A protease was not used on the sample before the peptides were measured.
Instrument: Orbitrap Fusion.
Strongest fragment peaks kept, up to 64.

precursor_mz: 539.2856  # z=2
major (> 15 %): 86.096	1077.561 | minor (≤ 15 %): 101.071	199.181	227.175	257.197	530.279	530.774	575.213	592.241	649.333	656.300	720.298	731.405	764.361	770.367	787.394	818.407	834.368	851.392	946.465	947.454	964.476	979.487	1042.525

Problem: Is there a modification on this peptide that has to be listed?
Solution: Yes, record oxidation on M5.

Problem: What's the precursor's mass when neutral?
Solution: A neutral mass of 1076.557 Da follows from (m/z − 1.00728) × 2.

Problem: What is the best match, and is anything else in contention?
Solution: {"LLSDM(+15.99)NKQL": "very strong"}

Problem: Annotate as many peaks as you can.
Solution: 1077.56 precursor; 86.10 imm L/I; 851.39 y7; 199.18 a2; 946.47 b8; 530.77 precursor-NH3++; 227.18 b2; 834.37 y7-NH3; 530.28 precursor-H2O++; 818.41 b7; 787.39 y7-CH4SO; 964.48 y8; 947.45 y8-NH3; 764.36 y6; 649.33 y5; 101.07 imm Q

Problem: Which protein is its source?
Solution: Bifunctional 3'-5' exonuclease/ATP-dependent helicase WRN (WRN, Q14191), residues 246 to 254.

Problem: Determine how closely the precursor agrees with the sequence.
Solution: The calculated m/z is 539.2841, so the error is +2.8 ppm.

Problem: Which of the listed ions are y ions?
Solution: y5, y6, y7 and y8.

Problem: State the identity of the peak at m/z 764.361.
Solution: That's y6 at m/z 764.361, in other words the last 6 residues (DMNKQL), charge 1+.